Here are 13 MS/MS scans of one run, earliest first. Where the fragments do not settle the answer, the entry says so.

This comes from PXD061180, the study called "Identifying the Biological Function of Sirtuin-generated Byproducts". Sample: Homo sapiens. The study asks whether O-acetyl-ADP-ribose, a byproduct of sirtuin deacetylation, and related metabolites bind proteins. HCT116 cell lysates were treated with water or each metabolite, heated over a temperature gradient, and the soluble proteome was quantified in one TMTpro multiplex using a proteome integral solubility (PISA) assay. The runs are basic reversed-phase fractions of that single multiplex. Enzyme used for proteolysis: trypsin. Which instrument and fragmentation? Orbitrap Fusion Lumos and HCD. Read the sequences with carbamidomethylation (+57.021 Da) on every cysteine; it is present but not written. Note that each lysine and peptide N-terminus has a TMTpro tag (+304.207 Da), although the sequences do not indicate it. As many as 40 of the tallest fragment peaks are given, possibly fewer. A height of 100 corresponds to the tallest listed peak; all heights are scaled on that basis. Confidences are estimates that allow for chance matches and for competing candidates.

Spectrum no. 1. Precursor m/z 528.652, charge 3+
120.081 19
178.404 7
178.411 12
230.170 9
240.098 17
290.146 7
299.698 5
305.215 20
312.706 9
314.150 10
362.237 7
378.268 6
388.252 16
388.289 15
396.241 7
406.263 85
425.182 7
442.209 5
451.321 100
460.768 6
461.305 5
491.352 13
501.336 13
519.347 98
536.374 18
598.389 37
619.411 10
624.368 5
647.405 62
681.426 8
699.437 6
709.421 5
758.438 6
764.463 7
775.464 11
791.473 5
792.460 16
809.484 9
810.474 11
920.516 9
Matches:
1. TLQQQT(-h2o)FK (0.80)
Explained peaks: y1 = 451.321, b2 = 519.347, b1 = 406.263, b3 = 647.405, y2 = 598.389, cleaved tag = 305.215, imm(F) = 120.081, y4-NH3 = 792.460, a2 = 491.352, b2-H2O = 501.336, b4 = 775.464, a3 = 619.411, y4 = 809.484, y5-NH3 = 920.516, y3 = 681.426, y4-H2O++ = 396.241, b4-NH3 = 758.438, a1 = 378.268, y2++ = 299.698, y4-H2O = 791.473

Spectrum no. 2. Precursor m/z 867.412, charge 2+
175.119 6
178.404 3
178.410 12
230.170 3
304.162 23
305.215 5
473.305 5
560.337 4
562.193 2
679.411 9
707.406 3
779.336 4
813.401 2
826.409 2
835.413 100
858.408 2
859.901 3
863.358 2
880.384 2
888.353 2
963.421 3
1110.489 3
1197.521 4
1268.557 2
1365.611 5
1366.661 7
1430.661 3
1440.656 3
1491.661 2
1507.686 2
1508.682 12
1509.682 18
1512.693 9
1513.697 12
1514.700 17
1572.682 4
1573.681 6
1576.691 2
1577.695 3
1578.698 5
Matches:
1. PASFM(ox)TSICDER (0.99)
Monoisotopic mass: 1732.8085 Da
Explained peaks: p-CH4SO++ = 835.413, y2 = 304.162, a4 = 679.411, b10-CH4SO = 1366.661, y1 = 175.119, cleaved tag = 305.215, b2 = 473.305, y10-CH4SO = 1197.521, y6 = 779.336, b3 = 560.337, b4 = 707.406, b10 = 1430.661, y9-CH4SO = 1110.489, y8-CH4SO = 963.421, y11-CH4SO = 1268.557, y7 = 880.384, y7-NH3 = 863.358, p-H2O++ = 858.408, y4-NH3 = 562.193

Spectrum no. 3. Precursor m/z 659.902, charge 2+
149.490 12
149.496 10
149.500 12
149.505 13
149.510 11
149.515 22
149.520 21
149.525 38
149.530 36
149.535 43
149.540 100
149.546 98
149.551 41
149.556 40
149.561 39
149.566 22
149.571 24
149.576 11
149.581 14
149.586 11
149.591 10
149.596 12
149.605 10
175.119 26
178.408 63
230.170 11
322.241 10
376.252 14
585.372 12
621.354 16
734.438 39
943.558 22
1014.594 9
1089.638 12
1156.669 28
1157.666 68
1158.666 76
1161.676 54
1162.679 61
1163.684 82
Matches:
1. ATGSIPITVR (0.60)
Explained peaks: b5 = 734.438, y1 = 175.119, y9 = 943.558, b4 = 621.354, b1 = 376.252, y5 = 585.372

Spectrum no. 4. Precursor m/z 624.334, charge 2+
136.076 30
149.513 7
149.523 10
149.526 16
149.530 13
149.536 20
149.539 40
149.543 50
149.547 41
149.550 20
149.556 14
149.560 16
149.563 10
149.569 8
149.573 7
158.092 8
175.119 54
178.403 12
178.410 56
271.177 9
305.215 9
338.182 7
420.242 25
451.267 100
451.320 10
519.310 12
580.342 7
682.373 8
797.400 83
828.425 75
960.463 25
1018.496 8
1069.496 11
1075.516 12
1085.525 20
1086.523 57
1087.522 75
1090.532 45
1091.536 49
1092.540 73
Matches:
1. DVYDYLR (0.99)
Monoisotopic mass: 1246.6518 Da
Explained peaks: y3 = 451.267, b4 = 797.400, y6 = 828.425, y1 = 175.119, imm(Y) = 136.076, b5 = 960.463, b1 = 420.242, b2 = 519.310, cleaved tag = 305.215, y2-NH3 = 271.177, y1-NH3 = 158.092, b3 = 682.373

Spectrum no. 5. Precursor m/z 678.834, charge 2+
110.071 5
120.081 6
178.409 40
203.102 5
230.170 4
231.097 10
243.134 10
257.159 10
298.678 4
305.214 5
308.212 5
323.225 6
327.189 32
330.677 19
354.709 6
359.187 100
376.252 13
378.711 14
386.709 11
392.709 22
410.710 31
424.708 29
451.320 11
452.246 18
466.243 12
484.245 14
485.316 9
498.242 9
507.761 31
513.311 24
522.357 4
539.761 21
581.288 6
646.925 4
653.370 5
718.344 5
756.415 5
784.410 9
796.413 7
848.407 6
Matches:
1. AHM(ox)GMFTEL (0.95)
Monoisotopic mass: 1355.6538 Da
Explained peaks: b4++ = 359.187, b5++ = 424.708, b2 = 513.311, b7-H2O++ = 539.761, b1 = 376.252, y2-H2O = 243.134, b6++ = 498.242, a2 = 485.316, b5-CH4SO = 784.410, imm(F) = 120.081, b5 = 848.407, imm(H) = 110.071, b4-CH4SO = 653.370, cleaved tag = 305.214

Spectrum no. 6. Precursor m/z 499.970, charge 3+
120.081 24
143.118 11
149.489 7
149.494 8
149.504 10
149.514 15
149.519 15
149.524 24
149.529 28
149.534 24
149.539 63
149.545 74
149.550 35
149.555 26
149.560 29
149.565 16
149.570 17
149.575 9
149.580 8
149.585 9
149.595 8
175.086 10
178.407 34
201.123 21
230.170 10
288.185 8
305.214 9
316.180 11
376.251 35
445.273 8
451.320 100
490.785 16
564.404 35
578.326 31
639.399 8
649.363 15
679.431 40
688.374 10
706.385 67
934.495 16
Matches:
1. AW(ox)AGIDLK (0.90)
Monoisotopic mass: 1496.8848 Da
Explained peaks: y1 = 451.320, b4 = 706.385, y3 = 679.431, b1 = 376.251, y2 = 564.404, b2 = 578.326, b6 = 934.495, b3 = 649.363, b4-H2O = 688.374, cleaved tag = 305.214

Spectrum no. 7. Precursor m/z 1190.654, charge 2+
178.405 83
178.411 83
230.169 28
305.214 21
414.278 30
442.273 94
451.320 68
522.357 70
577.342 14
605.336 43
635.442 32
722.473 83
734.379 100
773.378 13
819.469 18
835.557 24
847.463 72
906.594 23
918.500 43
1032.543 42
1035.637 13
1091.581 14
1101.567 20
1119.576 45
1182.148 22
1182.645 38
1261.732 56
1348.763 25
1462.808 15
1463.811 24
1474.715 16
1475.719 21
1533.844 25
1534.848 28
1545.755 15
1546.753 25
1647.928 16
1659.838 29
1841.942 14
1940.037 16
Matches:
1. HYEIANSPEEAISLAK (0.99)
Monoisotopic mass: 2379.2931 Da
Explained peaks: b3 = 734.379, b1 = 442.273, y4 = 722.473, b4 = 847.463, y2 = 522.357, y1 = 451.320, y9 = 1261.732, b7 = 1119.576, b5 = 918.500, b2 = 605.336, b6 = 1032.543, p-NH3++ isotope = 1182.645, y3 = 635.442, a1 = 414.278, y12 isotope = 1534.848, b11 isotope = 1546.753, y12 = 1533.844, y10 = 1348.763, y5 = 835.557, y11 isotope = 1463.811, y6 = 906.594, p-NH3++ = 1182.148, b10 isotope = 1475.719, cleaved tag = 305.214, b7-H2O = 1101.567, a4 = 819.469, b10 = 1474.715, y11 = 1462.808, b11 = 1545.755, a7 = 1091.581, a2 = 577.342, y7 = 1035.637, b11++ = 773.378

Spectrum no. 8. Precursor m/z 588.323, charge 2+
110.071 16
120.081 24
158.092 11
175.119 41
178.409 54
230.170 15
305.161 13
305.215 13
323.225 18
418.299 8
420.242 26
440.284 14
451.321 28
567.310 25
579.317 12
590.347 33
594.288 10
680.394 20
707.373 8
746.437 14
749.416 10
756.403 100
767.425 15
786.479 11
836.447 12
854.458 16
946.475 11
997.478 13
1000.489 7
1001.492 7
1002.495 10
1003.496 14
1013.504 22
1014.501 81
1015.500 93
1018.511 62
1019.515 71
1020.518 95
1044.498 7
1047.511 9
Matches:
1. DFLSSFR (0.99)
Monoisotopic mass: 1174.6307 Da
Explained peaks: y6 = 756.403, y1 = 175.119, b1 = 420.242, b2 = 567.310, imm(F) = 120.081, b3 = 680.394, b5 = 854.458, b4 = 767.425, y2-NH3 = 305.161, cleaved tag = 305.215, b5-H2O = 836.447, p-H2O++ = 579.317, y1-NH3 = 158.092, b4-H2O = 749.416

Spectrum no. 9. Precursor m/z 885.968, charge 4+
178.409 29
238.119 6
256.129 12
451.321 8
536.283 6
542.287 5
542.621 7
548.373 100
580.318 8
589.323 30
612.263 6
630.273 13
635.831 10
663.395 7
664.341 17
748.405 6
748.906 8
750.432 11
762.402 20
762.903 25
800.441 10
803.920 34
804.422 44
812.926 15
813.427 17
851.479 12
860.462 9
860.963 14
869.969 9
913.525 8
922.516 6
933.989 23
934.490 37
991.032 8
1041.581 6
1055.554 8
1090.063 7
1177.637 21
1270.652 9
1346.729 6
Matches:
1. MQVHIQNDGPVTIELESPAPGTATSDPK (0.99)
Monoisotopic mass: 3539.8427 Da
Explained peaks: y2 = 548.373, b12-H2O++ isotope = 804.422, b14++ isotope = 934.490, b12-H2O++ = 803.920, y9++ = 589.323, b11++ isotope = 762.903, b14++ = 933.989, y9 = 1177.637, b11++ = 762.402, b12++ isotope = 813.427, b9++ = 664.341, b12++ = 812.926, b13-H2O++ isotope = 860.963, y5 = 851.479, internal SPA = 256.129, y4 = 750.432, b8++ = 635.831, b4 = 800.441, b8 = 1270.652, b13-H2O++ = 860.462, b5 = 913.525, y9-H2O++ = 580.318, y1 = 451.321, b17-NH3++ = 1090.063, y3 = 663.395, y6 = 922.516, internal SPA-H2O = 238.119, b6 = 1041.581

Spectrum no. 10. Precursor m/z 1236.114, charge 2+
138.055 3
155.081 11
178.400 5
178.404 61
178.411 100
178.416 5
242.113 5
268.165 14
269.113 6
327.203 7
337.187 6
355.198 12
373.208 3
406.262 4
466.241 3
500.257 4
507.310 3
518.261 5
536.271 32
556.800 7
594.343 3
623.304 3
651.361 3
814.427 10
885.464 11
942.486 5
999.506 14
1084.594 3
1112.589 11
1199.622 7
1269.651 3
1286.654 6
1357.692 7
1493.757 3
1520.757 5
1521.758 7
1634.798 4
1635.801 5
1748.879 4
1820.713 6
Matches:
1. TTSGYAGGLSSAYGGLTSPGLSY (0.99)
Monoisotopic mass: 2470.2188 Da
Explained peaks: y5 = 536.271, b8 = 999.506, internal PGL = 268.165, internal SPGL = 355.198, b9 = 1112.589, b6 = 885.464, b5 = 814.427, b13 isotope = 1521.758, b12 = 1357.692, b10 = 1199.622, b11 = 1286.654, y2 = 269.113, internal SPG = 242.113, b13 = 1520.757, b7 = 942.486, b15 isotope = 1635.801, y5-H2O = 518.261, b15 = 1634.798, b1 = 406.262, b3 = 594.343, y6 = 623.304, a9 = 1084.594, b2 = 507.310, b4 = 651.361

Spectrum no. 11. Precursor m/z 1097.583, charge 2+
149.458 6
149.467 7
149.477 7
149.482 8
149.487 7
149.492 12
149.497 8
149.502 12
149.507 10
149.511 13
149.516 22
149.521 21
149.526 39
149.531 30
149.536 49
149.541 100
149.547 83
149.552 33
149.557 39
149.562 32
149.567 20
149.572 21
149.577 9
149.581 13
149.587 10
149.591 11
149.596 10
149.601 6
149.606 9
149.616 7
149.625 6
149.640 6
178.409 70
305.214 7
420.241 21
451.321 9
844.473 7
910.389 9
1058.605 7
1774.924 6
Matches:
1. N(deam)GGTCDLLTLTEYK (0.70)
Explained peaks: b1 = 420.241, b6 = 910.389, y1 = 451.321, y6 = 1058.605, cleaved tag = 305.214, y4 = 844.473, y13 = 1774.924

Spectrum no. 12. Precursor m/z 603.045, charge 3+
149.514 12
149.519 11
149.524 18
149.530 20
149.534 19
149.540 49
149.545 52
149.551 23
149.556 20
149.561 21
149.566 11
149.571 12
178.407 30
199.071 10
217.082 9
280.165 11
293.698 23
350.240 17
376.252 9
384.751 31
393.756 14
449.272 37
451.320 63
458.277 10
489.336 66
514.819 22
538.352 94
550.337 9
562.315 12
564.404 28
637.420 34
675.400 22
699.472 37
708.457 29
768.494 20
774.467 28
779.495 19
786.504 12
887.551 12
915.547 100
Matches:
1. ALPISEIAAVSK (0.99)
Monoisotopic mass: 1806.1112 Da
Explained peaks: b6 = 915.547, y2 = 538.352, b2 = 489.336, y1 = 451.320, b4 = 699.472, y3 = 637.420, y4 = 708.457, b5-H2O = 768.494, y5 = 779.495, b5 = 786.504, a6 = 887.551, internal SE-H2O = 199.071, b1 = 376.252, internal SE = 217.082

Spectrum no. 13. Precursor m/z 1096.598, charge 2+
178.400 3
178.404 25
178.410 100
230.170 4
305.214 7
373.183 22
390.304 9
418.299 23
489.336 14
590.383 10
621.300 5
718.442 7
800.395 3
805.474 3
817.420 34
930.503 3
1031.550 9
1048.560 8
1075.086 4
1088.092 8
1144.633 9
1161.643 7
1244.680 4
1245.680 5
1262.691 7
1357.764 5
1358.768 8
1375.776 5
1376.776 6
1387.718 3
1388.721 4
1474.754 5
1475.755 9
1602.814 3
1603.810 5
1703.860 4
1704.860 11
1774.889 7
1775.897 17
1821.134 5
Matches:
1. LATQSNEITIPVTFES(-h2o)R (0.35)
2. LATQSNEITIPVTFE(-h2o)SR (0.35)
3. LATQSNEITIPVT(-h2o)FESR (0.15)
Positional isomers that this scan does not fully resolve.
Explained peaks for the first candidate: y7 = 817.420, b1 = 418.299, y3 = 373.183, b2 = 489.336, b3 = 590.383, a1 = 390.304, y10 = 1144.633, y9 = 1031.550, p-NH3++ = 1088.092, b10-H2O isotope = 1358.768, b7 = 1048.560, b9 = 1262.691, cleaved tag = 305.214, b4 = 718.442, y16 = 1774.889, b8 = 1161.643, b10 isotope = 1376.776, b10 = 1375.776, y13 = 1474.754, y14 isotope = 1603.810, b10-H2O = 1357.764, y5 = 621.300, b9-H2O isotope = 1245.680, b9-H2O = 1244.680, y12 isotope = 1388.721, y15 = 1703.860, y7-NH3 = 800.395, y14 = 1602.814, y8 = 930.503, y12 = 1387.718, b5 = 805.474